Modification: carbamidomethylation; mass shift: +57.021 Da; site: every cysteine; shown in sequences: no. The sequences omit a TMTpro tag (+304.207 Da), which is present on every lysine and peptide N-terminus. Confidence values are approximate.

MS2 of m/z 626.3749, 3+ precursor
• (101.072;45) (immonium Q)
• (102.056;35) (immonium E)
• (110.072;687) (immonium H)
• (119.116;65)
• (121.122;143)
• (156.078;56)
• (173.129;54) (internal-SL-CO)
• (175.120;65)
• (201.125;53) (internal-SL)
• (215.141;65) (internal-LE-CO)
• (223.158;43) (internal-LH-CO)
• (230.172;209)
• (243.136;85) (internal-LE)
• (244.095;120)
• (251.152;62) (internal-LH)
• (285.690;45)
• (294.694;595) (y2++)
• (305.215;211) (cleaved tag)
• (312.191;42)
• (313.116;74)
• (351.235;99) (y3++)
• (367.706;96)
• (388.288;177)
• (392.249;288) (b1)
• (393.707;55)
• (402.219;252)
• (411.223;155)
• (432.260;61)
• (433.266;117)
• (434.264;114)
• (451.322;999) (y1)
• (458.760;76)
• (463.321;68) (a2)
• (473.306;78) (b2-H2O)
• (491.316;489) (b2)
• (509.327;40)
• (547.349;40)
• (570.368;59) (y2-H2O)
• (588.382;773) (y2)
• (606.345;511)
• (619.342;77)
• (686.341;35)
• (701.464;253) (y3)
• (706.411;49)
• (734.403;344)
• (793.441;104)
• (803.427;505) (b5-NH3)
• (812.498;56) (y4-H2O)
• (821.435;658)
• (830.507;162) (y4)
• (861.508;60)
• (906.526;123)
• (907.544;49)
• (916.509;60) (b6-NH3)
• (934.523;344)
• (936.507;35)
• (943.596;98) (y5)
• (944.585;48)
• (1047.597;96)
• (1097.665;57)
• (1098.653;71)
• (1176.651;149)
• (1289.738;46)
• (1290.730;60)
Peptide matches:
1) SVNQSLLELHK selected as M+1, 0.25
2) RYYFLELHK, 0.25
3) RYYFELLHK, 0.25
Precursor neutral mass: 1876.103 Da (M+1 peak)

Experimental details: organism=Mus musculus. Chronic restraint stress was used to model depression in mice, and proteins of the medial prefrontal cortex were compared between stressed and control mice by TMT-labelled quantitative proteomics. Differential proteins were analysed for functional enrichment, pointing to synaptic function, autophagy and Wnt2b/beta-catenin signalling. Sample details: material: medial prefrontal cortex. The digestion used trypsin. The instrument used was Orbitrap Fusion Lumos.